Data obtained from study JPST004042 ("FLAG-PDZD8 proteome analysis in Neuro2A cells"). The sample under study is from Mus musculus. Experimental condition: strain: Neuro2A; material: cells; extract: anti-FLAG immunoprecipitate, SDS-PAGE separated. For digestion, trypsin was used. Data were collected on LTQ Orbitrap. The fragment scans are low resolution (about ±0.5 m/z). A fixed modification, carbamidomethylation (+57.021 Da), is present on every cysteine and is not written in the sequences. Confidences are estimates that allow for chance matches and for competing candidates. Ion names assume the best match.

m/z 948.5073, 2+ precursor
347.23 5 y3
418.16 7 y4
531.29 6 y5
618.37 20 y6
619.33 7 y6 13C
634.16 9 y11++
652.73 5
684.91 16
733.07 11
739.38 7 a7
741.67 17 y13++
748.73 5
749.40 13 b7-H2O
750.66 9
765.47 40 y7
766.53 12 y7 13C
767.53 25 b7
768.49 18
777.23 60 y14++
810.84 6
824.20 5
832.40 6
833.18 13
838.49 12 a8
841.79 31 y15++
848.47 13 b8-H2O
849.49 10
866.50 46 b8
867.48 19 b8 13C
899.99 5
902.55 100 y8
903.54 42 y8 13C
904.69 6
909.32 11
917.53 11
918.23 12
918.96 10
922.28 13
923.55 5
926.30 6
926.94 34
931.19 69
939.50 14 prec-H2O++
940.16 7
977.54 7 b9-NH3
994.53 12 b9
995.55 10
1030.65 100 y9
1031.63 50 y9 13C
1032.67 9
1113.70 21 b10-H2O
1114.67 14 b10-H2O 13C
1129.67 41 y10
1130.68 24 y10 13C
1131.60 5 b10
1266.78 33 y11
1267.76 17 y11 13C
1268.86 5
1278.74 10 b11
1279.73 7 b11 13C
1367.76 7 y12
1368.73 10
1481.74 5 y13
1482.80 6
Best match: TLEANTHVKHFSLAATR [firm]
Modified residues: none; Monoisotopic mass: 1895.0013 Da; Explained intensity: 72%; Backbone bonds with an ion: 13 of 16; From protein: Tropomodulin-3 (Tmod3, Q9JHJ0); Protein positions: 222-238; Protein's organism: Mus musculus; Order not shown by the fragments: T1-L2, A15-R17